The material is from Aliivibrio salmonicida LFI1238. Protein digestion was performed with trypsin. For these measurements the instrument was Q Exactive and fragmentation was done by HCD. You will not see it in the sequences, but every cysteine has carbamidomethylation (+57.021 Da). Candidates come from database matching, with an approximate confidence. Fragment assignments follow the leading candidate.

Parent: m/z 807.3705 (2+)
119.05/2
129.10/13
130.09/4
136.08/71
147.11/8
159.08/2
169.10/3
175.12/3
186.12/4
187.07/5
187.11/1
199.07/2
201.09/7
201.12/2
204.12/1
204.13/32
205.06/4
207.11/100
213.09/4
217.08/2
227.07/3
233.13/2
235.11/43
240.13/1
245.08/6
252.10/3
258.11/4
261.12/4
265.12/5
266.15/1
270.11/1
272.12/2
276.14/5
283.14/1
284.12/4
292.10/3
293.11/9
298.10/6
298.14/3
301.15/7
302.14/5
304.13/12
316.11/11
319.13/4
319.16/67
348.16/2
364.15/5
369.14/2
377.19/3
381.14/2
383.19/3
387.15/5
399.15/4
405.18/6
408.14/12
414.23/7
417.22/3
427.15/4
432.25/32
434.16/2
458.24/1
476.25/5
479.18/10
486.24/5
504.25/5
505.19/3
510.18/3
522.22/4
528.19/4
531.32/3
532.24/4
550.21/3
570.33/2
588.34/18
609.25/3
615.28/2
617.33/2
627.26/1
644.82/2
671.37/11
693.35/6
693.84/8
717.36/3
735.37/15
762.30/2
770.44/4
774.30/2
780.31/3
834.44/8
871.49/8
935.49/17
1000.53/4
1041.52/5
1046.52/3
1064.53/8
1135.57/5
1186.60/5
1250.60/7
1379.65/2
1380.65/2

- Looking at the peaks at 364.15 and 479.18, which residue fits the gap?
  That is a gap of 115.03, so it matches aspartate (D) (residue mass 115.03).

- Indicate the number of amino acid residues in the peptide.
  The peptide is 15 residues long.

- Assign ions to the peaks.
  {"y1": 147.11, "y2": 204.13, "y3": 319.16, "y4": 432.25, "y5": 531.32, "y6": 588.34, "y7": 735.37, "y8": 834.44, "y9": 935.49, "y10": 1064.53, "y11": 1135.57, "y12": 1250.60, "y13": 1379.65, "b2": 235.11, "b3": 364.15, "b4": 479.18, "b5": 550.21, "b7": 780.31, "y1-H2O": 129.10, "y1-NH3": 130.09, "y2-H2O": 186.12, "y2-NH3": 187.11, "y3-H2O": 301.15, "y3-NH3": 302.14, "y4-H2O": 414.23, "y7-CH4SO": 671.37, "y8-CH4SO": 770.44, "y9-CH4SO": 871.49, "y10-CH4SO": 1000.53, "y10-H2O": 1046.52, "y12-CH4SO": 1186.60, "b7-H2O": 762.30, "a2": 207.11, "a5": 522.22, "DA-CO internal": 159.08, "DA internal": 187.07, "AE internal": 201.09, "TV internal": 201.12, "M(+15.99)G internal": 205.06, "ED-CO internal": 217.08, "ED-H2O internal": 227.07, "ED internal": 245.08, "YE-CO internal": 265.12, "YE internal": 293.11, "EDA-H2O internal": 298.10, "VM(+15.99)G internal": 304.13, "EDA internal": 316.11, "TVM(+15.99) internal": 348.16, "TVM(+15.99)G internal": 405.18, "YED internal": 408.14, "M(+15.99)GVI internal": 417.22, "imm. Y": 136.08, "y13 isotope": 1380.65}

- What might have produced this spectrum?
  AYEDAETVM(+15.99)GVIN(+0.98)GK - almost certain, 99%

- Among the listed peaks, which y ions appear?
  y1, y2, y3, y4, y5, y6, y7, y8, y9, y10, y11, y12 and y13.